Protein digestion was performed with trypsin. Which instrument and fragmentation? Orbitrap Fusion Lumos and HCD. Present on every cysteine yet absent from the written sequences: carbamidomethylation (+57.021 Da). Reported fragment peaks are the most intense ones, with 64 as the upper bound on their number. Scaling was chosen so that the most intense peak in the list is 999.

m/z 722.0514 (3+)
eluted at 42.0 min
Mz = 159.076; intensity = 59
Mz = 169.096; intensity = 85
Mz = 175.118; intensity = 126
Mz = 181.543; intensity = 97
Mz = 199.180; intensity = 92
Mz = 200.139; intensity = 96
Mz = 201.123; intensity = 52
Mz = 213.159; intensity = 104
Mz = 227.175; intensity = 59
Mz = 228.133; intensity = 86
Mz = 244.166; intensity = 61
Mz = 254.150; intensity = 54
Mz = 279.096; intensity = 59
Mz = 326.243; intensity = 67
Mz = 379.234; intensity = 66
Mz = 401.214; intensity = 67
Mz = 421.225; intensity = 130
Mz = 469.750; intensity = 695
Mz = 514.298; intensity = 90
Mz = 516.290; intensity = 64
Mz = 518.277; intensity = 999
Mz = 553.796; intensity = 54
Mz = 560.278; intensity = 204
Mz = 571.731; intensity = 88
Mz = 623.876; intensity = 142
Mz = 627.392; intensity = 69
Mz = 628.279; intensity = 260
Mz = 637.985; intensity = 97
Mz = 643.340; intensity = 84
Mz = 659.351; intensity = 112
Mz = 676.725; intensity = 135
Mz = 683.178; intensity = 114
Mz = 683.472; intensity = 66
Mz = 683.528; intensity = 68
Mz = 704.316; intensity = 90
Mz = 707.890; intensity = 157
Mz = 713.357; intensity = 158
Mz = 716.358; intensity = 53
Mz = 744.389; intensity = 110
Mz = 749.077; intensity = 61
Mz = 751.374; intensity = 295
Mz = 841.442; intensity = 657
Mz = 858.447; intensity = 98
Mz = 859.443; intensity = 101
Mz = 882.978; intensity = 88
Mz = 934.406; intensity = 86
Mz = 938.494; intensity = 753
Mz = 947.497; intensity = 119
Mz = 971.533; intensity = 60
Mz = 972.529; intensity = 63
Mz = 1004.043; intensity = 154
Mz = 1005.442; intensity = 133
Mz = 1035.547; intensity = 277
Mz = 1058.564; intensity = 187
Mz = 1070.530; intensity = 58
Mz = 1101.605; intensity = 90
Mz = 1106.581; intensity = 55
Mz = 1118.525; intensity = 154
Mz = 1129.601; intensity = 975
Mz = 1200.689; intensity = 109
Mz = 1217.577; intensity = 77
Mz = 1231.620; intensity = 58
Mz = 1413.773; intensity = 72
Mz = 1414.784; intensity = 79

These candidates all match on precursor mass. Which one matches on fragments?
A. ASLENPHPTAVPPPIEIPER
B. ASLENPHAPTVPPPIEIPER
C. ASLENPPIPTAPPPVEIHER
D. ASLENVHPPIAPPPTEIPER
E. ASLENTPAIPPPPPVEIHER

Best fit: D

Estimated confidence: firm
Peak labels: 175.118 y1, 401.214 y3, 514.298 y4, 643.340 y5, 744.389 y6, 841.442 y7, 421.225 y7++, 938.494 y8, 469.750 y8++, 1035.547 y9, 518.277 y9++, 1106.581 y10, 553.796 y10++, 1413.773 y13, 159.076 b2, 751.374 b7, 1058.564 b10, 1129.601 b11, 254.150 b3-H2O, 244.166 a3, 1101.605 a11, 169.096 int(AP), 201.123 int(SL), 379.234 int(PPIA), 1414.784 y13 isotope